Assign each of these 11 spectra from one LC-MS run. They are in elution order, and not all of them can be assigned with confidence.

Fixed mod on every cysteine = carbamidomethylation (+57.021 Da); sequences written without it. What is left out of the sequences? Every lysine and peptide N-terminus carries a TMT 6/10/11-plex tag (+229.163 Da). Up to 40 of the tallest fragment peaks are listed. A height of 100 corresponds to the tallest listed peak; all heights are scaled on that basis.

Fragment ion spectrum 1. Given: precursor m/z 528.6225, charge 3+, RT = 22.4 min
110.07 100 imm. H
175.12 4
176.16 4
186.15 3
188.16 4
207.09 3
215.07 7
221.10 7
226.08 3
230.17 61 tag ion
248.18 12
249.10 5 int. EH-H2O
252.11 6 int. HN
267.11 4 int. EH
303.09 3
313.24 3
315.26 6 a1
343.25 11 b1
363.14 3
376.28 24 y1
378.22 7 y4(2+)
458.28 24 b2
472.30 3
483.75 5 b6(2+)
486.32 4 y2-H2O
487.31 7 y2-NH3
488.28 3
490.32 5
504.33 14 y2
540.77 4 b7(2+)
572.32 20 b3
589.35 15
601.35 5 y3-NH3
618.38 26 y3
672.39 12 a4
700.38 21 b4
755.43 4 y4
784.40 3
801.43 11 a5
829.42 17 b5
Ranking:
#1 IDNQEHNQK | 0.99
Molecular formula: C61[13C]8H112N18[15N]2O22
Error: -0.8 ppm
Cleavages seen: 8 of 8
Species: Plasmodium falciparum

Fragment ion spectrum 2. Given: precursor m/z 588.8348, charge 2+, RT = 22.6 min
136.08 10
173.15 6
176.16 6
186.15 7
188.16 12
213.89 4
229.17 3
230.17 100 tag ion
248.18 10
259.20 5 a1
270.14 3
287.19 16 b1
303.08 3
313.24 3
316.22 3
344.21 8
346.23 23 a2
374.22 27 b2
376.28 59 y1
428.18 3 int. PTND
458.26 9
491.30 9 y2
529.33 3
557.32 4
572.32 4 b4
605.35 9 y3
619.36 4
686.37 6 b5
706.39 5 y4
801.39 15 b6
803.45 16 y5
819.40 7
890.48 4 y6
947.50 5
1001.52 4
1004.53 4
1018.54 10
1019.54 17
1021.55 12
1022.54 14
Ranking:
#1 GSPTNDK | 0.95
Molecular formula: C44[13C]8H87N11[15N]2O17
Error: -0.1 ppm
Cleavages seen: 6 of 6
Species: Plasmodium falciparum

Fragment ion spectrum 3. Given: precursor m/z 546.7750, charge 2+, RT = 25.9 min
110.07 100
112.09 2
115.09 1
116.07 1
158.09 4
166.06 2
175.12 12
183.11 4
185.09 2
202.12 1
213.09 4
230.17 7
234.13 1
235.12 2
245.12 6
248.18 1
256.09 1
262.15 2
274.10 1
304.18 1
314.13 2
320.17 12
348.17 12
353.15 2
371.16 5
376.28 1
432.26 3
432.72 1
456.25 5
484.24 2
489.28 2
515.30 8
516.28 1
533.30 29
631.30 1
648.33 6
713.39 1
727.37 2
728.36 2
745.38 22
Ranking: none found

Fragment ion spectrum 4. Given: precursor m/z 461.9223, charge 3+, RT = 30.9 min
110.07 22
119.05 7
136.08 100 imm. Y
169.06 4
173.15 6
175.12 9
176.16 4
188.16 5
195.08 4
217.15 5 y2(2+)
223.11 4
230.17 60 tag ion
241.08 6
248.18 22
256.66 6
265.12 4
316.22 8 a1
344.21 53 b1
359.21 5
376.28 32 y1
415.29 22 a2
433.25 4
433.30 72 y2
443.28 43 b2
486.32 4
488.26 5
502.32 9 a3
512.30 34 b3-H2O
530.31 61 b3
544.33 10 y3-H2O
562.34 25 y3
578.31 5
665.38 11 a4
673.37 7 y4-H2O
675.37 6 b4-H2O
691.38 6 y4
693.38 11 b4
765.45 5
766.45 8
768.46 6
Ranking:
#1 NVSYEEGK | 0.98
Molecular formula: C55[13C]8H100N12[15N]2O20
Error: +0.2 ppm
Cleavages seen: 7 of 7
Species: Plasmodium falciparum

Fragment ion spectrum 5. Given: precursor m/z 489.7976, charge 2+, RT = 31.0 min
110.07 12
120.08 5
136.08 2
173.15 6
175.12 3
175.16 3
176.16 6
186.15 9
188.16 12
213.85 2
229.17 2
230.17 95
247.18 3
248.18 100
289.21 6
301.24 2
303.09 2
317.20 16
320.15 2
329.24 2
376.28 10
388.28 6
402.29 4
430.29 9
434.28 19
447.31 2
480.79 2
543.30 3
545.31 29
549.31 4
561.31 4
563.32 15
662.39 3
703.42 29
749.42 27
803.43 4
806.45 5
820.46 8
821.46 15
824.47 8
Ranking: unidentified

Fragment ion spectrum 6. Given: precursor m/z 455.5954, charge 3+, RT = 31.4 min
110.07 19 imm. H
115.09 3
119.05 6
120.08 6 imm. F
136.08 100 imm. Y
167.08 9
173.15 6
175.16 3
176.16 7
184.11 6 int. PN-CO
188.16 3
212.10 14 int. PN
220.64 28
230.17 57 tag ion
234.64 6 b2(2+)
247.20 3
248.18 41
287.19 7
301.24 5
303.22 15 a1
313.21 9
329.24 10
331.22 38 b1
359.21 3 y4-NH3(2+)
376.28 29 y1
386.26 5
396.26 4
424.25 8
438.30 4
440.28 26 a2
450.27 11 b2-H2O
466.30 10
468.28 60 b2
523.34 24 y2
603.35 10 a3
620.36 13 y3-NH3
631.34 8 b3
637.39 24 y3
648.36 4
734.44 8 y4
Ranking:
#1 THYPNFK | 0.95
Molecular formula: C59[13C]8H99N13[15N]2O15
Error: -0.8 ppm
Cleavages seen: 6 of 6
Species: Plasmodium falciparum

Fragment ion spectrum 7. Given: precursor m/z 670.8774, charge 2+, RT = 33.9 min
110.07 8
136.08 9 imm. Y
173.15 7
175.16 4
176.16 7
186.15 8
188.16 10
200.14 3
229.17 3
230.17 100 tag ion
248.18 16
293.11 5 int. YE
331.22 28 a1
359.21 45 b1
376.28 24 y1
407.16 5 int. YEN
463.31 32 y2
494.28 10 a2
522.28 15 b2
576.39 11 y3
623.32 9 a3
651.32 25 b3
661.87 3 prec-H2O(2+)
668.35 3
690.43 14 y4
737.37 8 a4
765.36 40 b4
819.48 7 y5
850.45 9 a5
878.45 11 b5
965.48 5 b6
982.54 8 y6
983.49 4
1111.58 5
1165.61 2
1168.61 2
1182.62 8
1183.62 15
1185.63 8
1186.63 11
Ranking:
#1 EYENISK | 0.95
Molecular formula: C54[13C]8H99N11[15N]2O19
Error: +1.0 ppm
Cleavages seen: 6 of 6
Species: Plasmodium falciparum

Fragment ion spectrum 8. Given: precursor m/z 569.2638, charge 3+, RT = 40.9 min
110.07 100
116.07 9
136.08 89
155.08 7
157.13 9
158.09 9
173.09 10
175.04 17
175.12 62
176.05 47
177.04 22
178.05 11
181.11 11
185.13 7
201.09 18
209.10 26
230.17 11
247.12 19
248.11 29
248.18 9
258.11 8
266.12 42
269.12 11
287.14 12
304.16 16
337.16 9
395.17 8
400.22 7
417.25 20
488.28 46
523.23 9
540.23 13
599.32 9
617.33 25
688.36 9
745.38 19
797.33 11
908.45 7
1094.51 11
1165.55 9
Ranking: not identified

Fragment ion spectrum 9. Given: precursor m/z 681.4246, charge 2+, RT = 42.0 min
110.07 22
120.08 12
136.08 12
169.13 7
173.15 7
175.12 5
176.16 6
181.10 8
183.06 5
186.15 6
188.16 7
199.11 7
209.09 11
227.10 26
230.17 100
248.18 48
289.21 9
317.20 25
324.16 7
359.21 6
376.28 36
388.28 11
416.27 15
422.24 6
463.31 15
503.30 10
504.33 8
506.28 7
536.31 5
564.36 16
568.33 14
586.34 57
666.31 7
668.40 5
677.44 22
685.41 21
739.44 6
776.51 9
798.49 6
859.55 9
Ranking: not identified

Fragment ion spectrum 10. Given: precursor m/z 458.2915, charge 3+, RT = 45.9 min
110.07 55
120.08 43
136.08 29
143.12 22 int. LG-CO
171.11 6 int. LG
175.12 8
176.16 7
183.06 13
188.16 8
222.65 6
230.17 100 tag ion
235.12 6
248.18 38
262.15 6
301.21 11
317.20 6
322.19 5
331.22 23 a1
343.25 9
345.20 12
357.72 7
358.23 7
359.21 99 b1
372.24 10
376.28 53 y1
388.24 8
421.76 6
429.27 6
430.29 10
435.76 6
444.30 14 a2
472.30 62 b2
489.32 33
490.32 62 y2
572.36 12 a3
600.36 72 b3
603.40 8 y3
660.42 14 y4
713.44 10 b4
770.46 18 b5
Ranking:
#1 EIQLGLNK | 0.98
Molecular formula: C56[13C]8H111N13[15N]2O17
Error: +2.6 ppm
Cleavages seen: 7 of 7
Species: Plasmodium falciparum

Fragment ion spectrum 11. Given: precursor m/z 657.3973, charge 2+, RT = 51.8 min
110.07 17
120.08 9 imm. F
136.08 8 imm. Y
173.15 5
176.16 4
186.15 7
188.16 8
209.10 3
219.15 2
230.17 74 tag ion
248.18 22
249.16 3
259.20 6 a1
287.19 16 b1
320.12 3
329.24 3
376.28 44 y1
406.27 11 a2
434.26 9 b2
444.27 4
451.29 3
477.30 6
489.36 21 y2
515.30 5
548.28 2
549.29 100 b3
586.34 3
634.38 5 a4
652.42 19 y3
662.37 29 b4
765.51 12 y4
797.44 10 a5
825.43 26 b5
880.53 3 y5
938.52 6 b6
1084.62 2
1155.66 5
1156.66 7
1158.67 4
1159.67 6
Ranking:
#1 GFDIYIK | 0.95
Molecular formula: C58[13C]8H102N10[15N]2O15
Error: +0.3 ppm
Cleavages seen: 6 of 6
Species: Plasmodium falciparum

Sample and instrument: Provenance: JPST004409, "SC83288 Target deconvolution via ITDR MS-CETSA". The sample analysed here came from Plasmodium falciparum. Live parasite cells treated with SC83288 dose series or DMSO, heat challenged, soluble proteins digested, TMT labelled (DMSO TMT131, highest dose TMT126), pooled, high-pH reversed-phase fractionated into 20 fractions, analysed on Q Exactive. Sample details: run type: fraction series; material: live cells; treatment: SC83288 dose series and vehicle (DMSO); thermal challenge temperature: 37 °C; TMT channels: 10-point SC83288 concentration range and DMSO; fraction: 8. Proteolytic enzyme: trypsin. The peptide ions were fragmented by HCD; the mass spectrometer was Q Exactive.